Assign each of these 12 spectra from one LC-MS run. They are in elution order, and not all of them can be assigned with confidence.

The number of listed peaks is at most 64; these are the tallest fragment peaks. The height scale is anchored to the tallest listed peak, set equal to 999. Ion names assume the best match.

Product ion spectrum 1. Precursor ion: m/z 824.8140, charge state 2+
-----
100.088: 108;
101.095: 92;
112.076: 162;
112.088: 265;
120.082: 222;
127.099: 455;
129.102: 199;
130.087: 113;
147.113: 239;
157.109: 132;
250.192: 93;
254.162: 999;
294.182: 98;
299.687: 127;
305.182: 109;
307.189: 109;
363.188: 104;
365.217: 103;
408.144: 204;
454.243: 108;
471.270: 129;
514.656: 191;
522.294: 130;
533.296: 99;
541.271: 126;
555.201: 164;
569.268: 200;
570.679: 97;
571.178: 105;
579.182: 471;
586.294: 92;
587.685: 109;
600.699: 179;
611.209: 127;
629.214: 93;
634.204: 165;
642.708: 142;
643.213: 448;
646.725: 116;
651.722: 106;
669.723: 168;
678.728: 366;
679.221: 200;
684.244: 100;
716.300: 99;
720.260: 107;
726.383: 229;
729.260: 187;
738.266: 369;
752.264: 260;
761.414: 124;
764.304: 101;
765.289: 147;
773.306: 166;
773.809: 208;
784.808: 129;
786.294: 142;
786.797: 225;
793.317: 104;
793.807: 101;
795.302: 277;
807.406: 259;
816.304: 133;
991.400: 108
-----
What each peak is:
147.11,y1 +K
294.18,y2 +F
365.22,y3 +A
254.16,b2 +RP
454.24,b4 +AE
569.27,b5 +D
716.30,b6 +M[+15.9949]
642.71,b10++
129.10,y1-H2O
130.09,y1-NH3
307.19,b3-H2O
541.27,a5
816.30,precursor-NH3++
112.09,Imm-R-NH3
120.08,Imm-F
Putative peptide: RPAEDM[+15.9949]EEEQAFK with an iron(III) ion in place of three protons (+52.911 Da) (unlocalised)
ID confidence: 90%
Also possible: none

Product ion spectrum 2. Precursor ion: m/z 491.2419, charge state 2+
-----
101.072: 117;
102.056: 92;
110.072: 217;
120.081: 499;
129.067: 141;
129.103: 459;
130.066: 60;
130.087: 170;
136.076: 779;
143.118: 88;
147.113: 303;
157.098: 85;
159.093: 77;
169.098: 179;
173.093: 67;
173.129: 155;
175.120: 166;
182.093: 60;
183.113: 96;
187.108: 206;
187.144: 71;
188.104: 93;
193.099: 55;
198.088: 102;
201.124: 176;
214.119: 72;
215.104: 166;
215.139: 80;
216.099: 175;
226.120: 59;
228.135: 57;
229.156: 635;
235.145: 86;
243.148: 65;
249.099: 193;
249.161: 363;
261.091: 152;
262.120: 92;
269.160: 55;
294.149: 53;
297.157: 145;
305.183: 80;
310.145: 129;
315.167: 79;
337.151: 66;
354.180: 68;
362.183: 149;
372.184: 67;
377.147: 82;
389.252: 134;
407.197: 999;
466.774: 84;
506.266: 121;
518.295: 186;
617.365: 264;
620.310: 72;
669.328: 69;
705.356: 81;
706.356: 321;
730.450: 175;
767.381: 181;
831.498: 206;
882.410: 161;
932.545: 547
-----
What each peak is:
147.11,y1 +K
294.15,y2 +M[+15.9949]
407.20,y3 +P[+15.9949]
506.27,y4 +V
620.31,y5 +N
767.38,y6 +F
882.41,y7 +D
215.10,b2 +VD
129.10,y1-H2O
130.09,y1-NH3
187.11,a2
377.15,int DFN
120.08,Imm-F
Putative peptide: VDFNVP[+15.9949]M[+15.9949]K
ID confidence: 90%
Also possible: none
Elemental formula: C43H68N10O14S

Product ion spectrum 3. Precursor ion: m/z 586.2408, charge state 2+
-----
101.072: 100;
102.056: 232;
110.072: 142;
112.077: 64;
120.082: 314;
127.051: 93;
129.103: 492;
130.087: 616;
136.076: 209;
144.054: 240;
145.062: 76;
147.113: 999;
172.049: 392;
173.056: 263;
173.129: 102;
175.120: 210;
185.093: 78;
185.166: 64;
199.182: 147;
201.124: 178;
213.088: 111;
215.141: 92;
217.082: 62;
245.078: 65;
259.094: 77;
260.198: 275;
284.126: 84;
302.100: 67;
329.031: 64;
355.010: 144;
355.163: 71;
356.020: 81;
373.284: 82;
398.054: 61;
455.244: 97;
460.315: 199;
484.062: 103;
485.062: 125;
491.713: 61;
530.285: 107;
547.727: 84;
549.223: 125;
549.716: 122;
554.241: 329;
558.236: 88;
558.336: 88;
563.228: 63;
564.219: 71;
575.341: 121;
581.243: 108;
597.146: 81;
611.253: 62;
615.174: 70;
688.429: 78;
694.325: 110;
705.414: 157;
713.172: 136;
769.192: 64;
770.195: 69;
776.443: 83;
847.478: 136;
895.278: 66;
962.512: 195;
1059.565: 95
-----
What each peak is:
147.11,y1 +K
260.20,y2 +I
373.28,y3 +L
460.32,y4 +S
575.34,y5 +D
688.43,y6 +L
173.06,b2 +GD
355.01,b3 +E[+52.9115]
484.06,b4 +E
597.15,b5 +L
129.10,y1-H2O
130.09,y1-NH3
549.22,y9-NH3++
145.06,a2
102.06,Imm-E
Putative peptide: GDEELDSLIK with an iron(III) ion in place of three protons (+52.911 Da); the site is not settled
ID confidence: 90%
Also possible: none

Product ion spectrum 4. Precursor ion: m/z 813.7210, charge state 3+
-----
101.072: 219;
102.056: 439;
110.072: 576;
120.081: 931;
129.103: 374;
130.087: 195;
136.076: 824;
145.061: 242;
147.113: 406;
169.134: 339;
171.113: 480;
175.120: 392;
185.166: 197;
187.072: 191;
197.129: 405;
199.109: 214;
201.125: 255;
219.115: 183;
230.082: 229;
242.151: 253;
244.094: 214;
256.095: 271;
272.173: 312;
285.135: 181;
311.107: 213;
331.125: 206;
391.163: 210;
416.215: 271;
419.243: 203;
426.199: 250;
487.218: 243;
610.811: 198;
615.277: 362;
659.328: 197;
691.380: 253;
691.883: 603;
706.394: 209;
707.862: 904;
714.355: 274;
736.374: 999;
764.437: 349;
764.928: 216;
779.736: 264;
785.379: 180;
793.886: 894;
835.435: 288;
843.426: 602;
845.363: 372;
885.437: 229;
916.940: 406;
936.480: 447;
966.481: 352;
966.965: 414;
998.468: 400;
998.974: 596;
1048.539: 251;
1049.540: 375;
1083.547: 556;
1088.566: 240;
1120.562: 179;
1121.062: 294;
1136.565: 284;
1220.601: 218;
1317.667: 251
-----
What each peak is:
175.12,y1 +R
272.17,y2 +P
419.24,y3 +F
706.39,y6 +STV
835.44,y7 +E
936.48,y8 +T
1083.55,y9 +F
1220.60,y10 +H
610.81,y10++
1317.67,y11 +P
659.33,y11++
707.86,y12++ +P
736.37,y13++ +G
793.89,y14++ +N[+0.9840]
843.43,y15++ +V
916.94,y16++ +M[+15.9949]
998.47,y17++ +Y
145.06,b2 +GS
331.13,b4 +EG
785.38,y14-NH3++
256.10,b3-H2O
426.20,b5-H2O
171.11,int GL
187.07,int EG
201.13,int TV
285.14,int HF
311.11,int YM[+15.9949]
102.06,Imm-E
110.07,Imm-H
120.08,Imm-F
136.08,Imm-Y
998.97,y17++ 13C
Putative peptide: GSEGLYM[+15.9949]VN[+0.9840]GPPHFTESTVFPR
ID confidence: 99%
Also possible: none
Elemental formula: C109H159N27O35S

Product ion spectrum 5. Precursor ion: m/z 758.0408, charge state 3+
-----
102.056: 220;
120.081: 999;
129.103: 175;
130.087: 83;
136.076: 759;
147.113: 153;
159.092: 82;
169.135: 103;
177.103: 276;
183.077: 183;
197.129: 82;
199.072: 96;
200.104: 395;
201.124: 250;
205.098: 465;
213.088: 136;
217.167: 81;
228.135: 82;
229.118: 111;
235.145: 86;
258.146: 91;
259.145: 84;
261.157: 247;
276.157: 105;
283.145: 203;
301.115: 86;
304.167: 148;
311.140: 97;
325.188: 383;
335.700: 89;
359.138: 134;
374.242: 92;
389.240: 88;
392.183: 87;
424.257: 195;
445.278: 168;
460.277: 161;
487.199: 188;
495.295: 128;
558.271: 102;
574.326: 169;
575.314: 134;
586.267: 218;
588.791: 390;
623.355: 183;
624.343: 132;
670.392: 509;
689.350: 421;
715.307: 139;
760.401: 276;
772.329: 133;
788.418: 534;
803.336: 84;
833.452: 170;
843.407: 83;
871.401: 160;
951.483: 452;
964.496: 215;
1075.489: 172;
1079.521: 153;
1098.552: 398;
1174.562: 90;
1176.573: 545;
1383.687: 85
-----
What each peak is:
147.11,y1 +K
276.16,y2 +E
389.24,y3 +L
460.28,y4 +A
689.35,y6 +ND
788.42,y7 +V
951.48,y8 +Y
1098.55,y9 +F
1383.69,y12 +EGV
205.10,b2 +GF
304.17,b3 +V
1075.49,b10
1174.56,b11 +V
129.10,y1-H2O
130.09,y1-NH3
258.15,y2-H2O
177.10,a2
169.14,int VP-CO
197.13,int VP
201.12,int VE-CO
228.14,int QV
229.12,int VE
283.15,int FY-CO
301.12,int NDA
311.14,int FY
359.14,int PNM[+15.9949]
487.20,int PNM[+15.9949]Q
586.27,int PNM[+15.9949]QV
715.31,int PNM[+15.9949]QVE
102.06,Imm-E
120.08,Imm-F
136.08,Imm-Y
Putative peptide: GFVPNM[+15.9949]QVEGVFYVNDALEK
ID confidence: 75%
Also possible: none

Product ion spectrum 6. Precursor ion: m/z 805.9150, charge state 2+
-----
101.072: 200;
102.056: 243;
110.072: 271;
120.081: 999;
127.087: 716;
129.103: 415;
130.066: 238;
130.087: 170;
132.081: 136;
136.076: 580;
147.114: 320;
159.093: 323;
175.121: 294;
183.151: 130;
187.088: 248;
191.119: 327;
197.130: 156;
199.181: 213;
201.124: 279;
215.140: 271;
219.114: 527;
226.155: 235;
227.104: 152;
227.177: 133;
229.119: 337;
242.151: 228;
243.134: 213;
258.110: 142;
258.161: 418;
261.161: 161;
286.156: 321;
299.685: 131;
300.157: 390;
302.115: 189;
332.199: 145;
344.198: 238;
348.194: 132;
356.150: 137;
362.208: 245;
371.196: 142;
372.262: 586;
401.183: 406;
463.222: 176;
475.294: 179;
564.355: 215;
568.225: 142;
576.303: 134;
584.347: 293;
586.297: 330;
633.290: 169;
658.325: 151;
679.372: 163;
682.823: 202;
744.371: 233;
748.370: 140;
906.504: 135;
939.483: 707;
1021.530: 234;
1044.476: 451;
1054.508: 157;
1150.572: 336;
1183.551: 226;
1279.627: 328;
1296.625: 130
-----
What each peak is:
175.12,y1 +R
564.36,y4 +YII
679.37,y5 +D
906.50,y7 +NL
1021.53,y8 +N[+0.9840]
1150.57,y9 +E
1279.63,y10 +E
219.11,b2 +AF
332.20,b3 +L
191.12,a2
102.06,Imm-E
120.08,Imm-F
136.08,Imm-Y
Putative peptide: AFLEEN[+0.9840]NLDYIIR
ID confidence: 95%
Also possible: none
Elemental formula: C73H111N17O24

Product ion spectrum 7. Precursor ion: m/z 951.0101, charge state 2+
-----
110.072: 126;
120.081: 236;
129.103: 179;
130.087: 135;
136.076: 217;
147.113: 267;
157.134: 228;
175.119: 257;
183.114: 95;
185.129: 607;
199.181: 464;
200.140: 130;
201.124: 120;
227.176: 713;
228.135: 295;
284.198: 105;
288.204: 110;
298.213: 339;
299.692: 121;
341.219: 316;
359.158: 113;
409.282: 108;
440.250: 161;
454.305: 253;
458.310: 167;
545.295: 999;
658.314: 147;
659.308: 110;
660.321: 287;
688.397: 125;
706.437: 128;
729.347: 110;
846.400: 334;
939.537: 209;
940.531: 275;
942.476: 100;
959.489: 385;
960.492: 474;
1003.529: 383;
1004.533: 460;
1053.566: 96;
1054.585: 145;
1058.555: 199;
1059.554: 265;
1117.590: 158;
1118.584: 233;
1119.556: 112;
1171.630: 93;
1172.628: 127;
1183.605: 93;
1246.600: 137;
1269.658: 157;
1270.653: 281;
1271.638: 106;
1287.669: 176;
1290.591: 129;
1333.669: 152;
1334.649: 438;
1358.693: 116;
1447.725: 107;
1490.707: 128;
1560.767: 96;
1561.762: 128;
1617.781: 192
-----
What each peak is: -
Putative peptide: unassigned

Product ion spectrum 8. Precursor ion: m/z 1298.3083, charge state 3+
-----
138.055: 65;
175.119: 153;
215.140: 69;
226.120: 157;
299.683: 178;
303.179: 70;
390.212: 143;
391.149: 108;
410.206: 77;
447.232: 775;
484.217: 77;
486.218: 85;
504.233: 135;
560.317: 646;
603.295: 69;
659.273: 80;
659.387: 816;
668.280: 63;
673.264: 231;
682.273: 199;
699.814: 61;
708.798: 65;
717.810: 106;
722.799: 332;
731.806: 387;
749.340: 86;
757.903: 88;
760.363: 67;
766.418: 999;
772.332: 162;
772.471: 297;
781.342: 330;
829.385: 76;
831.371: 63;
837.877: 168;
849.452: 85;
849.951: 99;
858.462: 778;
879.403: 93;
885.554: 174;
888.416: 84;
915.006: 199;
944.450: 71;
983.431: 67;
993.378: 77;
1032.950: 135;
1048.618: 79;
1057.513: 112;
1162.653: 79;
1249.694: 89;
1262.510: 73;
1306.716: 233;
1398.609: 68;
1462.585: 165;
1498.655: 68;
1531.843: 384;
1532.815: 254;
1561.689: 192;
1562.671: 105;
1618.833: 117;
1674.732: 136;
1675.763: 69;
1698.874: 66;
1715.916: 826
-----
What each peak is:
175.12,y1 +R
303.18,y2 +Q
390.21,y3 +S
447.23,y4 +G
560.32,y5 +L
659.39,y6 +V
772.47,y7 +I
885.55,y8 +L
1048.62,y9 +Y
1162.65,y10 +N
1249.69,y11 +S
1306.72,y12 +G
766.42,y14++ +PQ
1715.92,y16 +PS
858.46,y16++
915.01,y17++ +L
993.38,b8
682.27,b12++
731.81,b13++ +V
1561.69,b14 +V
781.34,b14++
837.88,b15++ +I
888.42,b16++ +T
1032.95,b19++ +SSD
757.90,y14-NH3++
1698.87,y16-NH3
849.45,y16-H2O++
849.95,y16-NH3++
673.26,b12-H2O++
1398.61,b13-CH4SO
722.80,b13-H2O++
772.33,b14-H2O++
879.40,b16-H2O++
215.14,int IT
226.12,int PQ
391.15,int TSSD
410.21,int PSPQ
484.22,int PQGSN
Putative peptide: VMDM[+31.9898]LHSM[+15.9949]GPDTVVITSSDLPSPQGSNYLIVLGSQR
ID confidence: 45%
Also possible: VM[+15.9949]DMLHSM[+31.9898]GPDTVVITSSDLPSPQGSNYLIVLGSQR (25%); VM[+15.9949]DM[+31.9898]LHSMGPDTVVITSSDLPSPQGSNYLIVLGSQR (20%)
Positional isomers that this scan does not fully resolve.

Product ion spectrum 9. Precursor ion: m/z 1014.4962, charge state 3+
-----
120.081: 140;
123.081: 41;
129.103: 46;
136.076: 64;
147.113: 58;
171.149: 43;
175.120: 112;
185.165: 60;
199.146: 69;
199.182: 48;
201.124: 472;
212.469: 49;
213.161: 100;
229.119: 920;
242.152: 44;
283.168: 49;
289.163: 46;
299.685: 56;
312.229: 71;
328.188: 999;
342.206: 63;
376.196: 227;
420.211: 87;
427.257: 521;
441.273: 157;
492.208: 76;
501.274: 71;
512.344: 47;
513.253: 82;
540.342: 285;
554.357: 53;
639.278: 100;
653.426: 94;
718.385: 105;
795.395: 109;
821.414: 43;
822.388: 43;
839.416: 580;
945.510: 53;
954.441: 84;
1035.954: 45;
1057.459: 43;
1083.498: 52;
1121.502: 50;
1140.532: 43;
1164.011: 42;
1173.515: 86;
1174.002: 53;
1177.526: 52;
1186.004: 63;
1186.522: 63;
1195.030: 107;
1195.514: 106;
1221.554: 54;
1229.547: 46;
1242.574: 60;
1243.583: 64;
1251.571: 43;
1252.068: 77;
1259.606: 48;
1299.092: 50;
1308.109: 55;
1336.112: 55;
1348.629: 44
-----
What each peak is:
175.12,y1 +R
289.16,y2 +N
376.20,y3 +S
513.25,y4 +H
839.42,y7 +PQT
420.21,y7++
954.44,y8 +D
1195.03,y21++
1251.57,y22++ +L
1308.11,y23++ +L
229.12,b2 +DL
328.19,b3 +V
427.26,b4 +V
540.34,b5 +L
653.43,b6 +L
1083.50,b9 +FE[+52.9115]T
822.39,y7-NH3
1299.09,y23-H2O++
1348.63,y24-H2O++
201.12,a2
512.34,a5
171.15,int VV-CO
185.17,int LV-CO
199.15,int VV
213.16,int LV
312.23,int LVV
120.08,Imm-F
1252.07,y22++ 13C
Putative peptide: DLVVLLFETALLSSGFSLEDPQTHSNR with an iron(III) ion in place of three protons (+52.911 Da) (unlocalised)
ID confidence: 90%
Also possible: none

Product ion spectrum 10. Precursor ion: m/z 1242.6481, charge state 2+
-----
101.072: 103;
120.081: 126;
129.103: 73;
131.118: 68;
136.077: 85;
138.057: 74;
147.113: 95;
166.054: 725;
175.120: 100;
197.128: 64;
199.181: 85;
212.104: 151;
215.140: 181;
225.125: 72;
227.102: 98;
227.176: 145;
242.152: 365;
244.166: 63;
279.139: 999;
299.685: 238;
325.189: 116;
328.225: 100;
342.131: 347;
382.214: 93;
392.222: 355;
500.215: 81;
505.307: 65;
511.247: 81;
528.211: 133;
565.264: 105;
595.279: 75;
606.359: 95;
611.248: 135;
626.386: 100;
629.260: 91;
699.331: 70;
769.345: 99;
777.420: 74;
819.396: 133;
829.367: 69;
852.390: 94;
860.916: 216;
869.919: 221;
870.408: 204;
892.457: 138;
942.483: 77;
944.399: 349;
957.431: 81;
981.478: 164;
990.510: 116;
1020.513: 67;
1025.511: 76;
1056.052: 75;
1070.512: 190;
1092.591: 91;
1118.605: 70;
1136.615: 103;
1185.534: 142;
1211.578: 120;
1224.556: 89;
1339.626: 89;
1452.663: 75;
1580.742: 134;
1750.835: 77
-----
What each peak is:
166.05,y1 +M[+15.9949]
279.14,y2 +L
392.22,y3 +L
505.31,y4 +L
606.36,y5 +T
242.15,b2 +LQ
769.35,b6
870.41,b7 +T
957.43,b8 +S
1070.51,b9 +L
1185.53,b10 +D
1339.63,b12 +GP
1580.74,b14 +LQ
1750.84,b16 +GL
215.14,y2-CH4SO
328.23,y3-CH4SO
225.13,b2-NH3
565.26,b5-H2O
852.39,b7-H2O
1224.56,b11-H2O
199.18,int LL-CO
227.10,int PE
227.18,int LL
342.13,int PED
528.21,int PEDW
629.26,int PEDWT
101.07,Imm-Q
Putative peptide: LQPEDWTSLDGPLQGLQTLLLM[+15.9949]
ID confidence: 99%
Also possible: none
Elemental formula: C111H178N26O36S | Termini: one end was not made by the enzyme

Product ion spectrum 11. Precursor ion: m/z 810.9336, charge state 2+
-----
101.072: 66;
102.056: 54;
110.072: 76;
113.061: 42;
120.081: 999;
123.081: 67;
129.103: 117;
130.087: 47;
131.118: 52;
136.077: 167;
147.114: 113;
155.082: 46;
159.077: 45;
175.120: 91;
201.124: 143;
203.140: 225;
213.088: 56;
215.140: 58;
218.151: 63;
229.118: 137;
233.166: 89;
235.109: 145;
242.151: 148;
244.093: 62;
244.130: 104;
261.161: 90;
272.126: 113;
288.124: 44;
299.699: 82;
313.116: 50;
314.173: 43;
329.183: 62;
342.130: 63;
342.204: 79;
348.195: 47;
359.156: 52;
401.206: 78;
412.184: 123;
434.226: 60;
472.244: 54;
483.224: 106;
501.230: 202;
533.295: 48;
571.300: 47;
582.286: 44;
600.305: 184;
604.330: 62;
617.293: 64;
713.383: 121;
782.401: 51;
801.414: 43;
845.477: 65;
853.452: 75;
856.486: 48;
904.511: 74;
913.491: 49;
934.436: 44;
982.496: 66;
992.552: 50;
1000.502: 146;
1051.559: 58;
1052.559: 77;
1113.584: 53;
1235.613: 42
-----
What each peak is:
203.14,y2 +LA
272.13,b3 +DGV
359.16,b4 +S
501.23,b6 +AA
600.31,b7 +V
713.38,b8 +I
1000.50,b11 +SAE
1113.58,b12 +L
412.18,b5-H2O
483.22,b6-H2O
582.29,b7-H2O
782.40,b9-H2O
853.45,b10-H2O
982.50,b11-H2O
244.13,a3
159.08,int SA
201.12,int IS
233.17,int FL-CO
235.11,int SF
242.15,int AAV
261.16,int FL
314.17,int AEL
329.18,int VSAA
348.20,int SFL
401.21,int ISAE
102.06,Imm-E
120.08,Imm-F
Putative peptide: DGVSAAVISAELASFLA
ID confidence: 99%
Also possible: none
Elemental formula: C72H117N17O25 | Termini: one end was not made by the enzyme

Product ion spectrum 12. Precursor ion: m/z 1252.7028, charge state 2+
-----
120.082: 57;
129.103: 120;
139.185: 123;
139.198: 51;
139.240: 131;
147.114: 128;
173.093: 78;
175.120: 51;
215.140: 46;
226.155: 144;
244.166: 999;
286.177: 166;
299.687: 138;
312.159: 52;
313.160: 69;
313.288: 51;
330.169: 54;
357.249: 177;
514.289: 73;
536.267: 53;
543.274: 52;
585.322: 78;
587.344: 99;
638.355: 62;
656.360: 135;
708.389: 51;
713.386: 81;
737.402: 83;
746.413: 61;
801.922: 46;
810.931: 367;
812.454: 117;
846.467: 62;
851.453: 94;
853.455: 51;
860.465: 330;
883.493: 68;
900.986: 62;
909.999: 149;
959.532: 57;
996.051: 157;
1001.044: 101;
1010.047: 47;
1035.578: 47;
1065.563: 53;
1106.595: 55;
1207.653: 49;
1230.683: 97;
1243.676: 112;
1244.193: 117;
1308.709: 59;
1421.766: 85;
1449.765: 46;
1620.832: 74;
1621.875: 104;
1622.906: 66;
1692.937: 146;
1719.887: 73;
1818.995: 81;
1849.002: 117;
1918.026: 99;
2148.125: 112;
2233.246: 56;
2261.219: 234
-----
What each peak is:
147.11,y1 +K
244.17,y2 +P
357.25,y3 +I
587.34,y5 +TE
1035.58,y9
1106.60,y10 +A
1207.65,y11 +T
1308.71,y12 +T
1421.77,y13 +L
1621.88,y15 +SL
1692.94,y16 +A
1849.00,y18 +GV
996.05,y20++ +AA
173.09,b2 +TA
286.18,b3 +L
514.29,b5 +LD
585.32,b6 +A
656.36,b7 +A
713.39,b8 +G
812.45,b9 +V
883.49,b10 +A
1620.83,b17
1719.89,b18 +V
1819.00,b19 +V
1918.03,b20 +V
2148.13,b22 +TE
2261.22,b23 +I
129.10,y1-H2O
226.16,y2-H2O
638.36,b7-H2O
1243.68,precursor-H2O++
1244.19,precursor-NH3++
215.14,int LT
Putative peptide: TALLDAAGVASLLTTAEVVVTEIPK, carrying a sodium ion in place of a proton (+21.982 Da) at an undetermined site
ID confidence: 90%
Also possible: none

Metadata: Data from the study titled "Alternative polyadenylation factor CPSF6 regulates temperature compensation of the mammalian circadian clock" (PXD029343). Sample species: Homo sapiens. Conditions of this sample: strain: U-2 OS; material: cells. The digesting enzyme was trypsin. MS instrument: Q Exactive HF | fragmentation: HCD.